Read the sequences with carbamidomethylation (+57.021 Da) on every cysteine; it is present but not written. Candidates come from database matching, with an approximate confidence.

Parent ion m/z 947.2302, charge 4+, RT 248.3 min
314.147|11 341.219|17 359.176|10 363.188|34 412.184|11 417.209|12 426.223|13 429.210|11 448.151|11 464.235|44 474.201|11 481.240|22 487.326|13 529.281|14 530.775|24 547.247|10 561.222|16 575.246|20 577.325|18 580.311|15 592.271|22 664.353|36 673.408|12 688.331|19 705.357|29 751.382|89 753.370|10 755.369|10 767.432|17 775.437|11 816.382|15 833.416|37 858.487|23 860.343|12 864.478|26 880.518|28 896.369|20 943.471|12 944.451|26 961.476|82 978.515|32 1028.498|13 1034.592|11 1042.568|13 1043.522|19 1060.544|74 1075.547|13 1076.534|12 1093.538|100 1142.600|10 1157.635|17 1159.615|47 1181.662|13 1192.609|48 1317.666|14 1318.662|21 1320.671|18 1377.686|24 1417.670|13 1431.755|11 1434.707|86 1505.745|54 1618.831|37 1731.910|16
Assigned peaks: 363.188 = y3 +SEK, 464.235 = y4 +T, 577.325 = y5 +L, 664.353 = y6 +S, 751.382 = y7 +S, 864.478 = y8 +L, 978.515 = y9 +N, 1093.538 = y10 +D, 1192.609 = y11 +V, 1320.671 = y12 +Q, 1377.686 = y13 +G, 1434.707 = y14 +G, 1505.745 = y15 +A, 753.370 = y15++, 1618.831 = y16 +L, 1731.910 = y17 +I, 429.210 = b5, 592.271 = b6 +Y, 705.357 = b7 +L, 833.416 = b8 +Q, 961.476 = b9 +Q, 1060.544 = b10 +V, 1159.615 = b11 +V, 481.240 = y9-NH3++, 1417.670 = y14-NH3, 412.184 = b5-NH3, 575.246 = b6-NH3, 688.331 = b7-NH3, 816.382 = b8-NH3, 943.471 = b9-H2O, 944.451 = b9-NH3, 1043.522 = b10-NH3, 314.147 = internal-AGGQ, 341.219 = internal-NII, 359.176 = internal-MNI, 448.151 = internal-SDMN, 474.201 = internal-DMNI
Peptide call: VGASNYLQQVVSTFSDMNIILAGGQVDNLSSLTSEK - almost certain
PTMs: none; Molecular formula: C163H265N43O58S; Mass error: +2.3 ppm; Bond coverage: 22 of 35; From protein: F-box only protein 22 (FBXO22, Q8NEZ5); Residues whose order the peaks leave open: V1-N5, S12-I19, S34-K36

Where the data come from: Source organism: Homo sapiens. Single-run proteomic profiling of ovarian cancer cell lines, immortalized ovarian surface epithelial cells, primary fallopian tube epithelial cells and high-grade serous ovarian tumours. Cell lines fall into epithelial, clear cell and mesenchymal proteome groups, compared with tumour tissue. Sample conditions: material: cell line; strain: OVCAR5. The digest was prepared with trypsin. Peptides were fragmented with HCD.